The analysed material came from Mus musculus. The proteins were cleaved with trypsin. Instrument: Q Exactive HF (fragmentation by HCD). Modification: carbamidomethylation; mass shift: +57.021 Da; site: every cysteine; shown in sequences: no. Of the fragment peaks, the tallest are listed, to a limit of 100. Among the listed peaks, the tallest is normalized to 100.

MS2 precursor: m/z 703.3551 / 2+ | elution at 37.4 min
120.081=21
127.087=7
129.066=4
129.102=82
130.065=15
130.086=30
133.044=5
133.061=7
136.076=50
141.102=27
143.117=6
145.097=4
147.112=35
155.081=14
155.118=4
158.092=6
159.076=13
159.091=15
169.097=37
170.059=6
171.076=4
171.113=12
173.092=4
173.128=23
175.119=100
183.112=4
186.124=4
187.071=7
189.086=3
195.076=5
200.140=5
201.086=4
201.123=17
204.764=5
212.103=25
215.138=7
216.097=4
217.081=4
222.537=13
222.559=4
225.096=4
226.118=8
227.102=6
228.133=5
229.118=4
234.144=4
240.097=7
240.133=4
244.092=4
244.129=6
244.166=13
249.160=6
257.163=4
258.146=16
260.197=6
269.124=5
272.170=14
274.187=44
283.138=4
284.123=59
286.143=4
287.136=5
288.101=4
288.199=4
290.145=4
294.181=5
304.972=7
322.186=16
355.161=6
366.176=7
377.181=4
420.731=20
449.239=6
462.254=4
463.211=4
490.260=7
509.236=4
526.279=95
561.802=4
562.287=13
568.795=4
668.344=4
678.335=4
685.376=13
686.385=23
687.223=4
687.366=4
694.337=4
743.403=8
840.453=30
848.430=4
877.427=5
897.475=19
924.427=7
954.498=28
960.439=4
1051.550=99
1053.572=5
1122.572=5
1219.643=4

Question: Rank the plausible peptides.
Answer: DAPAPGGPGPVLSDR - 0.99

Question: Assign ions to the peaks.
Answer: {"y1": 175.119, "y11": 1051.550, "y11++": 526.279, "b3": 284.123, "int AP": 169.097, "y8": 840.453, "y10": 954.498, "int AP-CO": 141.102, "int PGG": 212.103, "int LS-CO": 173.128, "y6": 686.385, "y8++": 420.731, "y9": 897.475, "int LS": 201.123, "int PG": 155.081, "a2": 159.076, "int APG": 226.118, "y7": 743.403, "b2": 187.071, "int PGGPG": 366.176, "y4": 490.260, "int PG-CO": 127.087, "b4": 355.161, "y1-NH3": 158.092, "y9++": 449.239, "int GGPG": 269.124, "b6": 509.236, "y3": 377.181, "y12++": 561.802, "y2": 290.145, "int LS-H2O": 183.112, "int APA": 240.133, "y13": 1219.643, "int APGG": 283.138}

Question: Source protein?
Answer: DENN domain-containing protein 4B (Dennd4b, Q3U1Y4), residues 1222 to 1236.

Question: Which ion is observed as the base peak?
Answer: Identity of m/z 175.119: y1 - the last residue (R), charge 1+.